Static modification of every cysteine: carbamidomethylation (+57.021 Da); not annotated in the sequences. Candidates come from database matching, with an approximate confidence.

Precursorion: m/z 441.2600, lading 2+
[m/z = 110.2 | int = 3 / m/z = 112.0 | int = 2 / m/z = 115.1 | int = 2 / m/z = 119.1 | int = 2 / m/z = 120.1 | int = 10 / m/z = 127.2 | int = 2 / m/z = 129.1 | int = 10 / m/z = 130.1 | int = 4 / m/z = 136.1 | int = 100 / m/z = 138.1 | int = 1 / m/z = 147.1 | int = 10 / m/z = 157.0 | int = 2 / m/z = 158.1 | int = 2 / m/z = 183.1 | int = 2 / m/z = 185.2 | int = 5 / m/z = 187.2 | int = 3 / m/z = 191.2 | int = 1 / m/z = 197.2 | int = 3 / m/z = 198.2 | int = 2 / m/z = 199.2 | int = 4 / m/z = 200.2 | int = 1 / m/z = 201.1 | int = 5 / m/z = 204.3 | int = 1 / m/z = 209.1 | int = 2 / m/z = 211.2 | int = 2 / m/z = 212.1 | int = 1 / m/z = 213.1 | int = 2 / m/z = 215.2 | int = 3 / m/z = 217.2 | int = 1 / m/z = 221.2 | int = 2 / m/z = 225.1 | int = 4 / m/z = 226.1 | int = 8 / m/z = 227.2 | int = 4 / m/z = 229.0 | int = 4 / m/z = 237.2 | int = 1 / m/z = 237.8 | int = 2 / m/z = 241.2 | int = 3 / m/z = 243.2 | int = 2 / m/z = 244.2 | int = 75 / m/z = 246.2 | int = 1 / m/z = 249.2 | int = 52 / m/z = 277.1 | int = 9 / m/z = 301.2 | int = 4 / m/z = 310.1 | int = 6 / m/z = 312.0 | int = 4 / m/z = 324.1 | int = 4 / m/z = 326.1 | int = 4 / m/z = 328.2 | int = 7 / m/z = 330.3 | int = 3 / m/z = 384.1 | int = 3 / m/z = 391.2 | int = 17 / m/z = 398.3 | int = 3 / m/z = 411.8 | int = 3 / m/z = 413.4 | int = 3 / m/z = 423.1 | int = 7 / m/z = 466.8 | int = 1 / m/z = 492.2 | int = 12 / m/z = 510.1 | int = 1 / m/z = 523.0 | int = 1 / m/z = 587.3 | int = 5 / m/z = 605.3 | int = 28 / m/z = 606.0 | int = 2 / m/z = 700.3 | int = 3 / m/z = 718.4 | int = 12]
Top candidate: YLLTFPK (firm, 99%)
Modifications: none | Chemical formula: C45H68N8O10 | Explained intensity: 51% | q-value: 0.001 | Observed mass: 880.505 Da | Residues the ladder does not order: none
Peak assignments: 120.1 imm. F | 129.1 y1-H2O | 147.1 y1 | 226.1 y2-H2O | 244.2 y2 | 249.2 a2 | 277.1 b2 | 391.2 y3 | 492.2 y4 | 587.3 y5-H2O | 605.3 y5 | 718.4 y6

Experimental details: Protease for the digest: trypsin. The measurements were made on Orbitrap Fusion Lumos. The fragment scans are low resolution (about ±0.5 m/z).